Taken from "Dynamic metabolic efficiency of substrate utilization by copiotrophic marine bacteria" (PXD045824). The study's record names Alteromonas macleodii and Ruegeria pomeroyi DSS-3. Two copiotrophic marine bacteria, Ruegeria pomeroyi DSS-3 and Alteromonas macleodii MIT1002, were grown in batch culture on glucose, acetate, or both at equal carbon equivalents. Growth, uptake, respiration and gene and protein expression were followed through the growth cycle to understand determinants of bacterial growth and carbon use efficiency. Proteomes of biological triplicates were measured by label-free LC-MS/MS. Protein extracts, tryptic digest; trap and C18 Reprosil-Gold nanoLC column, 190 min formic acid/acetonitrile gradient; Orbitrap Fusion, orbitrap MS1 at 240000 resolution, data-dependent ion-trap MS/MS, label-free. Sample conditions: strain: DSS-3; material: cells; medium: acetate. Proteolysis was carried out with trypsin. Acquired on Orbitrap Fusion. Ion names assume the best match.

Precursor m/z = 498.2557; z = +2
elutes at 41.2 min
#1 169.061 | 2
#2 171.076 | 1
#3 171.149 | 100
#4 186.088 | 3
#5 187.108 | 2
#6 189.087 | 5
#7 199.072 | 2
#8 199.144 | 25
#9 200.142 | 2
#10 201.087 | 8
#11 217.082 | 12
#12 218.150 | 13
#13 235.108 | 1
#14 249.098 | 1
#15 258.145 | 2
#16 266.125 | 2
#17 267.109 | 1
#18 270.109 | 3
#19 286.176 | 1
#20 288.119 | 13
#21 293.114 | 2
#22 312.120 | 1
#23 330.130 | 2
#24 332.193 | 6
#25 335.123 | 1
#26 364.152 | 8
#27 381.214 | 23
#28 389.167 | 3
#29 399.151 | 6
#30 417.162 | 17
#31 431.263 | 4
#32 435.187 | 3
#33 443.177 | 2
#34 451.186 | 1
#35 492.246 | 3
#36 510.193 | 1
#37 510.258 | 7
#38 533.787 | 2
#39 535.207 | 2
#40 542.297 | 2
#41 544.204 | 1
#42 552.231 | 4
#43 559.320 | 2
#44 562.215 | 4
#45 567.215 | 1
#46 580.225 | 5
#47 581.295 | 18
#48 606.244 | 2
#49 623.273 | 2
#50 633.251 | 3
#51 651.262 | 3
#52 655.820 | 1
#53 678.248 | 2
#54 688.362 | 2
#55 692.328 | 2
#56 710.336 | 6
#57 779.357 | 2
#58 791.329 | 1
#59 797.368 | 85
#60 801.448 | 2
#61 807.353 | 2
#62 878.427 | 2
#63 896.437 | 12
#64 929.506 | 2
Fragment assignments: 218.150 -> y2 | 381.214 -> y3 | 510.258 -> y4 | 581.295 -> y5 | 710.336 -> y6 | 797.368 -> y7 | 896.437 -> y8 | 199.144 -> b2 | 286.176 -> b3 | 492.246 -> y4-H2O | 692.328 -> y6-H2O | 779.357 -> y7-H2O | 878.427 -> y8-H2O | 171.149 -> a2 | 187.108 -> int VS | 189.087 -> int SE-CO | 199.072 -> int SE-H2O | 201.087 -> int EA | 217.082 -> int SE | 235.108 -> int YA | 270.109 -> int SEA-H2O | 288.119 -> int SEA | 293.114 -> int EY | 312.120 -> int EAE-H2O | 330.130 -> int EAE | 364.152 -> int AEY | 417.162 -> int SEAE | 435.187 -> int AEYA
ID: VVSEAEYAK (confidence 99%)
Formula: C44H70N10O16
Mass error: -0.3 ppm
Explained intensity: 81%
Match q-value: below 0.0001
Protein: Cytochrome c oxidase subunit 2 (ctaC, Q5LNX7)
Location: 249-257